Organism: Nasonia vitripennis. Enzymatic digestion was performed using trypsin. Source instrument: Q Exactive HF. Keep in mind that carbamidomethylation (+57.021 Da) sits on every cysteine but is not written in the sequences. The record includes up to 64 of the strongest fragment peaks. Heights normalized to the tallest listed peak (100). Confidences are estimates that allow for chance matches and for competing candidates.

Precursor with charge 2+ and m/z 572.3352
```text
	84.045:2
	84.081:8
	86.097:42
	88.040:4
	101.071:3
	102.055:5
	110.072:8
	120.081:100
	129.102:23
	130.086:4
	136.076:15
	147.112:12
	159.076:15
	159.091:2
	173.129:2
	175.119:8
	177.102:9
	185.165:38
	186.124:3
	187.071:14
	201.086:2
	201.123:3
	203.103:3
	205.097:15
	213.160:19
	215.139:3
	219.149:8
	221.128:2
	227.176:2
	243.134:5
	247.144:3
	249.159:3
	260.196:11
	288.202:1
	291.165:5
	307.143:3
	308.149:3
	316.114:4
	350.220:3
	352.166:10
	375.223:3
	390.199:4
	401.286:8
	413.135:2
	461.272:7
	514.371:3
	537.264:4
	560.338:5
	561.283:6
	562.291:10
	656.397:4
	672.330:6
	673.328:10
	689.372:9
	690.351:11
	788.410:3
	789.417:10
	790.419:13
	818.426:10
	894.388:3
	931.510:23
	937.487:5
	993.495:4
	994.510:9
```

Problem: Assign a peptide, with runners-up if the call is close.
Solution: {"VILEEVGLSGK": "near certain"}

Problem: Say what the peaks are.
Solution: 84.045 imm(E-H2O) | 84.081 imm(K-NH3) | 86.097 imm(L/I) | 102.055 imm(E) | 129.102 y1-H2O | 130.086 y1-NH3 | 147.112 y1 | 185.165 a2 | 186.124 y2-H2O | 213.160 b2 | 291.165 y3 | 461.272 y5 | 560.338 y6 | 818.426 y8 | 931.510 y9

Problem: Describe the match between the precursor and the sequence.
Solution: m/z calculated: 572.3346. Resulting error: +1.0 ppm.